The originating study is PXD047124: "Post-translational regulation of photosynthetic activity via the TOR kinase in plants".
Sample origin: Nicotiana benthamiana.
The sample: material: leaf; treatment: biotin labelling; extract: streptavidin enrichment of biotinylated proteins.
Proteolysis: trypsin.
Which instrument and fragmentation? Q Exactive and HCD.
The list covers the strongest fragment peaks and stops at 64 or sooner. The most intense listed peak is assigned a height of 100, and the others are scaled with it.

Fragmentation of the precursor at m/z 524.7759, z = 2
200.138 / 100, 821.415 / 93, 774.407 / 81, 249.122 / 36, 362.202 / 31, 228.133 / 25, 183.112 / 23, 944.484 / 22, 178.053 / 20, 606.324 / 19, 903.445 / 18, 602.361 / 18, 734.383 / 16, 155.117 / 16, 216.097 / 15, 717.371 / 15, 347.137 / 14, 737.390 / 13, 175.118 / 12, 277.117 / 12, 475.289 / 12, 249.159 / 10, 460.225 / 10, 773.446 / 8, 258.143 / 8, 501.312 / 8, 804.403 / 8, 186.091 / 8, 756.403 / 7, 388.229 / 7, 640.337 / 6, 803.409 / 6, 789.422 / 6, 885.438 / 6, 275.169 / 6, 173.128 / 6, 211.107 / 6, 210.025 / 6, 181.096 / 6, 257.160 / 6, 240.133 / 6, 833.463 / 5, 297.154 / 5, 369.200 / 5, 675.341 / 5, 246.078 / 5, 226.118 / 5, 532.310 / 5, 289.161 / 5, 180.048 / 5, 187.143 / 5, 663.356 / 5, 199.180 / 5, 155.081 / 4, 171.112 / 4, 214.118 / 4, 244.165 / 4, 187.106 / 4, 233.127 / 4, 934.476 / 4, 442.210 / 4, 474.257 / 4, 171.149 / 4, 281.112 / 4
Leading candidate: NLSQMLSQK
P(correct): 99%
Next best: none in contention
Modified residues: none
Chemical formula: C43H77N13O15S
Bond coverage: 6 of 8
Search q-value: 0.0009
Precursor neutral mass: 1047.537 Da
Residues the ladder does not order: N1-L2, Q8-K9
Peak identities: a2 = 200.138, b2-NH3 = 211.107, SQ internal = 216.097, b2 = 228.133, y2-H2O = 257.160, y2-NH3 = 258.143, y2 = 275.169, b3-H2O = 297.154, SQM internal = 347.137, y3 = 362.202, y4 = 475.289, y5 = 606.324, y6 = 734.383, y7-H2O = 803.409, y7 = 821.415
Probable second peptide in the scan: FEGDTLVNR [z=2] - y1 = 175.118, b2 = 277.117, y2 = 289.161, y3 = 388.229, y4 = 501.312, y5 = 602.361, y7 = 774.407, y8 = 903.445